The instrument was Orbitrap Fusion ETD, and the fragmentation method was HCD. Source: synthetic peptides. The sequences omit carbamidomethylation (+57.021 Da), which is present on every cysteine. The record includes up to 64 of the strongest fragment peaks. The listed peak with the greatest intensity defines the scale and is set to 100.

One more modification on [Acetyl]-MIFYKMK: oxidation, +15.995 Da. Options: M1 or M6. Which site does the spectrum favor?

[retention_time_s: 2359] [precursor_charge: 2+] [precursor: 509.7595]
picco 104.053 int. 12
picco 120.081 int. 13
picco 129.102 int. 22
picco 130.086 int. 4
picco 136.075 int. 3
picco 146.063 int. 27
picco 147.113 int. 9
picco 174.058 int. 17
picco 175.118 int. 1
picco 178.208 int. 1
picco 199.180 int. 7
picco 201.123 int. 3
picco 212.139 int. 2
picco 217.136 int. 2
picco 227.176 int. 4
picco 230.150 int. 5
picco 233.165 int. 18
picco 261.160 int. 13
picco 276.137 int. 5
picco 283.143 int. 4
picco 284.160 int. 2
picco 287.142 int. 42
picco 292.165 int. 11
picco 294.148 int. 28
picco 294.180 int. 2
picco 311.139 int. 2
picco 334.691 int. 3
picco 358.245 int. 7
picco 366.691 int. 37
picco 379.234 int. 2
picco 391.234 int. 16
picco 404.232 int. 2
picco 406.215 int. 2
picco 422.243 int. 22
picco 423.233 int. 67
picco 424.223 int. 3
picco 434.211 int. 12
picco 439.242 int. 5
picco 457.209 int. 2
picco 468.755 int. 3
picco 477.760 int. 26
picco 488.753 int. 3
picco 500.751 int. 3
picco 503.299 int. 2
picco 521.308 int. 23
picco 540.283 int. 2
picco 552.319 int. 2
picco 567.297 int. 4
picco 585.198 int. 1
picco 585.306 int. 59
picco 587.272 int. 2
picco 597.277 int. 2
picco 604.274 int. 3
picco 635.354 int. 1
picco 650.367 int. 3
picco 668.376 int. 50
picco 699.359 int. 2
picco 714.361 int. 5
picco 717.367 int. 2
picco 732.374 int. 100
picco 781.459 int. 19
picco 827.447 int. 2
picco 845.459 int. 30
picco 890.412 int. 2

Position of the modification: M6. Written out: [Acetyl]-MIFYKM[Oxidation]K. M6 accounts for y6++ at 423.233, y4 at 585.306 and y5 at 732.374, which M1 cannot do.

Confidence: high
Fragment annotation:
- 732.37: y5
- 423.23: y6++
- 585.31: y4
- 668.38: y5-CH4SO
- 287.14: b2
- 366.69: y5++
- 845.46: y6
- 294.15: y2
- 146.06: a1
- 477.76: precursor-CH4SO++
- 521.31: y4-CH4SO
- 422.24: y3
- 129.10: y1-H2O
- 781.46: y6-CH4SO
- 233.17: internal-IF-CO
- 174.06: b1
- 391.23: y6-CH4SO++
- 120.08: imm. F
- 261.16: internal-IF
- 104.05: imm. M
- 434.21: b3
- 292.17: internal-YK
- 147.11: y1
- 358.25: y3-CH4SO
- 230.15: y2-CH4SO
- 276.14: y2-H2O
- 130.09: y1-NH3
- 567.30: y4-H2O
- 283.14: internal-FY-CO
- 500.75: precursor-H2O++
- 334.69: y5-CH4SO++
- 136.08: imm. Y
- 424.22: internal-IFY
- 311.14: internal-FY
- 404.23: y3-H2O
- 406.22: a3
- 597.28: b4
- 552.32: internal-IFYK